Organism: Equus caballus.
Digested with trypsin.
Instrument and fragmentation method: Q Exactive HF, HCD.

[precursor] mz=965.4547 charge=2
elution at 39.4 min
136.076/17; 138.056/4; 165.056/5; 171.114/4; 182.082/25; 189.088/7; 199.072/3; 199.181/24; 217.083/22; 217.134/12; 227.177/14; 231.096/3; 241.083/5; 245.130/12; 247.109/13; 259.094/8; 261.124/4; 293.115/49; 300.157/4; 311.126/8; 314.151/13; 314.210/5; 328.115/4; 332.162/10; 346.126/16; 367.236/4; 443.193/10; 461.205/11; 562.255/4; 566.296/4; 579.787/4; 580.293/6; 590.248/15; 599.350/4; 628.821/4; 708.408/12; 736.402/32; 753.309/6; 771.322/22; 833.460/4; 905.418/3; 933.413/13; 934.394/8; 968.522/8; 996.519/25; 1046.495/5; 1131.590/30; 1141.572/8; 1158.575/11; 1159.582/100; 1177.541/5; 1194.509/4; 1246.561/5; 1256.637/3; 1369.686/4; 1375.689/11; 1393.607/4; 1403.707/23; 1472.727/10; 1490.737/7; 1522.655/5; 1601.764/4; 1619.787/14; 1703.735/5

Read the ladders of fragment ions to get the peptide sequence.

The neutral mass is 1928.895 Da for the 2+ precursor at m/z 965.4547.

y series, reading in from the C-terminus, initial value water plus a proton (19.018):
y1 182.082: +163.064 = Y
y2 311.126: +129.044 = E
y 771.322: +460.196 = unidentified residues
y 934.394: +163.072 = Y
y 1194.509: +260.115 = a gap that fits L/I + M(+15.99), or P + Y (order open)
y 1703.735: +509.226 = unidentified residues
MH+ - last y ion: 226.17 = possibly L/I + L/I

b series | from N-terminus | start H+ (1.007):
b2 227.177: +226.170 = possibly L/I + L/I
b3 314.210: +87.033 = S
b 599.350: +285.140 = a gap that fits E + R, or V + W (order open)
b 736.402: +137.052 = H
b 833.460: +97.058 = P
b 996.519: +163.059 = Y
b 1159.582: +163.063 = Y
b 1256.637: +97.055 = P
b 1403.707: +147.070 = F
b 1490.737: +87.030 = S
b 1619.787: +129.050 = E
MH+ minus water minus the last b ion: 292.10 = a gap that fits E + Y (order open)

So far the sequence reads {226.170}S{285.140}HPYYPFSEEY, with masses in place of the unread parts.

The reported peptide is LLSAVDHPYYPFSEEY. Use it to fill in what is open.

LL accounts for the 226.170 gap (calc. 226.168).
AVD accounts for the 285.140 gap (calc. 285.132).
The whole peptide comes to 1928.883 Da, against 1928.895 measured.

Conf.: secure
Peak identities:
- 136.076: immonium Y
- 171.114: internal AV
- 182.082: y1
- 189.088: internal SE-CO
- 199.072: internal SE-H2O
- 199.181: a2
- 217.083: internal SE
- 217.134: internal PF-CO
- 227.177: b2
- 231.096: internal EE-CO
- 241.083: internal EE-H2O
- 245.130: internal PF
- 259.094: internal EE
- 261.124: internal PY
- 293.115: y2-H2O
- 311.126: y2
- 314.151: internal PFS-H2O
- 314.210: b3
- 328.115: internal SEE-H2O
- 332.162: internal PFS
- 346.126: internal SEE
- 367.236: b4-H2O
- 461.205: internal PFSE
- 580.293: b10++
- 590.248: internal PFSEE
- 599.350: b6
- 628.821: b11++
- 708.408: a7
- 736.402: b7
- 753.309: y6-H2O
- 771.322: y6
- 833.460: b8
- 934.394: y7
- 968.522: a9
- 996.519: b9
- 1131.590: a10
- 1141.572: b10-H2O
- 1159.582: b10
- 1194.509: y9
- 1256.637: b11
- 1403.707: b12
- 1472.727: b13-H2O
- 1490.737: b13
- 1601.764: b14-H2O
- 1619.787: b14
- 1703.735: y14